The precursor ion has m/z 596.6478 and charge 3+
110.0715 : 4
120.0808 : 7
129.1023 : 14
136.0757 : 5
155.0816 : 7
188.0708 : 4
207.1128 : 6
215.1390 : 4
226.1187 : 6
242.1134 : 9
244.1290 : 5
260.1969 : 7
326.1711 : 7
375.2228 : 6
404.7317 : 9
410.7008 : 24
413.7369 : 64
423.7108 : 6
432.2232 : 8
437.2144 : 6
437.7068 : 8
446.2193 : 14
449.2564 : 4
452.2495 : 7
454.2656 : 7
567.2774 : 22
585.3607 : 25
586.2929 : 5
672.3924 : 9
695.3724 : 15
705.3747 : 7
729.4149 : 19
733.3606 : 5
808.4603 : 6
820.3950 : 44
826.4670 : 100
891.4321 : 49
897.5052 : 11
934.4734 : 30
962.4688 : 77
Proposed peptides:
- SFRVSQDAAPGSPLDKL (0.99)
Molecular formula: C78H126N22O26 | Mass error: +0.1 ppm | Matched intensity: 89% | Source protein: Hydroxymethylglutaryl-CoA synthase, mitochondrial (HMGCS2, P54868) | Position in protein: 422-438 | Species: Homo sapiens | Precursor neutral mass: 1786.922 Da | Residues whose order the peaks leave open: S1-Q6, P13-L14, K16-L17
Identified fragments: 260.1969 is y2; 375.2228 is y3; 585.3607 is y5; 672.3924 is y6; 729.4149 is y7; 826.4670 is y8; 413.7369 is y8++; 897.5052 is y9; 449.2564 is y9++; 705.3747 is b6; 820.3950 is b7; 410.7008 is b7++; 891.4321 is b8; 446.2193 is b8++; 962.4688 is b9; 808.4603 is y8-H2O; 404.7317 is y8-H2O++; 437.2144 is b8-H2O++; 437.7068 is b8-NH3++; 207.1128 is a2; 934.4734 is a9; 155.0816 is int(PG); 226.1187 is int(APG); 242.1134 is int(PGS); 244.1290 is int(DK); 326.1711 is int(PLD); 452.2495 is int(PGSPL); 454.2656 is int(PLDK); 567.2774 is int(PGSPLD); 120.0808 is F immonium

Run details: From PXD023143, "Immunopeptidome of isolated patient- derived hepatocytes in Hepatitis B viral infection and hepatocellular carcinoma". Organism of origin: Homo sapiens. Sample conditions: extract: HLA-I bound peptides (immunoprecipitation). The peptides went into the measurement without being digested by a protease. Fragmentation: HCD; instrument: Orbitrap Fusion Lumos.